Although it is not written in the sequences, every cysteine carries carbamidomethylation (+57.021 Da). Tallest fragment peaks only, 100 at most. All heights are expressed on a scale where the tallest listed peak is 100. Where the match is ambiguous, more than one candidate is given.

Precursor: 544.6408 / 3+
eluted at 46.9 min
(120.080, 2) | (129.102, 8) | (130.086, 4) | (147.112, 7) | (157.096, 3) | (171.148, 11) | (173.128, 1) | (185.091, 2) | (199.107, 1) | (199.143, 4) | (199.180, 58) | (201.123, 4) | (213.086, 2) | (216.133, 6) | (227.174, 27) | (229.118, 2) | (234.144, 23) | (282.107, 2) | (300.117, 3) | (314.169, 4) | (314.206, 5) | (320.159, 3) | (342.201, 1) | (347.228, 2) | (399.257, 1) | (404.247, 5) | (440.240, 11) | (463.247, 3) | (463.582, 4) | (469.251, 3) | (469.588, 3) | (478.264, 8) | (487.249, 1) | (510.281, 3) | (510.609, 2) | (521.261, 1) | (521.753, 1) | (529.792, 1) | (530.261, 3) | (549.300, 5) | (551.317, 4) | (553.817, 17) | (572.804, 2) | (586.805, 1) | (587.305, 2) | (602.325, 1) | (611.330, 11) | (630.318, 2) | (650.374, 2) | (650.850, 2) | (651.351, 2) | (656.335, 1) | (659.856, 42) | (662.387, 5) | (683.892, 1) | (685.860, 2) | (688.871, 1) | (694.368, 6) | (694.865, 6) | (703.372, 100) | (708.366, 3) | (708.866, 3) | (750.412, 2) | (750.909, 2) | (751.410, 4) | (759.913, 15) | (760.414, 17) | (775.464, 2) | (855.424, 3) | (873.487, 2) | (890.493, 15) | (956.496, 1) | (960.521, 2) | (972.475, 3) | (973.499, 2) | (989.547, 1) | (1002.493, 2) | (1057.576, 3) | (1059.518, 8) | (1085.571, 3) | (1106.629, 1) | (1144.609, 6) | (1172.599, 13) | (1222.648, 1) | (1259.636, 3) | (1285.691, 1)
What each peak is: {"y1": 147.11, "y2": 234.14, "y3": 347.23, "y4": 404.25, "y5": 551.32, "y7": 750.41, "y10": 1106.63, "y10 2+": 553.82, "y11 2+": 611.33, "y12 2+": 659.86, "y12 3+": 440.24, "y13 2+": 703.37, "y13 3+": 469.25, "y14 2+": 759.91, "b2": 227.17, "b3": 314.21, "b12": 1285.69, "y1-H2O": 129.10, "y1-NH3": 130.09, "y2-H2O": 216.13, "y11-H2O 2+": 602.33, "y12-H2O 2+": 650.85, "y13-H2O 2+": 694.37, "y13-NH3 2+": 694.87, "y14-H2O 2+": 750.91, "a2": 199.18, "int. SP-CO": 157.10, "int. LS-CO": 173.13, "int. SP": 185.09, "int. LS": 201.12, "int. PD": 213.09, "int. SPD-H2O": 282.11, "int. SPD": 300.12, "imm F": 120.08, "y13 3+ 13C": 469.59, "y12-H2O 2+ 13C": 651.35, "y14-H2O 2+ 13C": 751.41, "y14 2+ 13C": 760.41}
Matches:
1. LLSPDSIRAQFGISK | 99%
Formula: C73H122N20O22; Theoretical neutral mass: 1630.9043 Da; Share of listed intensity explained: 73%; Backbone bonds with an ion: 11 of 14; From protein: Thioredoxin domain-containing protein 3 (NME8, Q8N427); Order not shown by the fragments: S6-R8, A9-Q10

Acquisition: The material is from Homo sapiens. Enzymatic digestion was performed using trypsin. Fragmentation type: HCD.